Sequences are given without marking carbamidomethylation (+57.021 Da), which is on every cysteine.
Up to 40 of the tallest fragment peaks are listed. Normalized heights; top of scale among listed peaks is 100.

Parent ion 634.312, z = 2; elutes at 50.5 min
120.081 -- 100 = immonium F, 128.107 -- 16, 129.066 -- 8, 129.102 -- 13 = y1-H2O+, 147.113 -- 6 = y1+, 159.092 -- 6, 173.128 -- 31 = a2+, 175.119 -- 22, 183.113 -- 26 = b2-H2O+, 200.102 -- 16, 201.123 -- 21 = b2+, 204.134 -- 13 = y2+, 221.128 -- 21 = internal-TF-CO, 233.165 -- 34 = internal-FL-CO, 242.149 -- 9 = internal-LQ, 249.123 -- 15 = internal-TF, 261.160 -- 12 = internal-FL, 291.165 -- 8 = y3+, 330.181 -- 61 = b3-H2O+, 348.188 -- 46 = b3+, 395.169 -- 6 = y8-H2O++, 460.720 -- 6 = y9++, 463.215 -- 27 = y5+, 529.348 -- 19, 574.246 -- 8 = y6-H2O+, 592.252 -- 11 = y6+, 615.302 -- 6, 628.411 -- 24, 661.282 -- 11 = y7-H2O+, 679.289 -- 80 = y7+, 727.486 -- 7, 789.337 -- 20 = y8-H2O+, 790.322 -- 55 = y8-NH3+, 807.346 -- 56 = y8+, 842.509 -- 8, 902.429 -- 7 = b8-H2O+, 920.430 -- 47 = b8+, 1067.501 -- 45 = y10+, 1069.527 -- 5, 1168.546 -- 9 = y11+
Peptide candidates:
#1 VTFLQSEDGSGK	0.99
Modified residues: none; Molecular formula: C54H86N14O21; Share of listed intensity explained: 85%; Protein: Hexokinase-3 (HK3, P52790); Residues: 894-905; Protein's organism: Homo sapiens; Precursor neutral mass: 1266.609 Da

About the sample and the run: Species of origin: Homo sapiens. MS/MS fragmentation: HCD.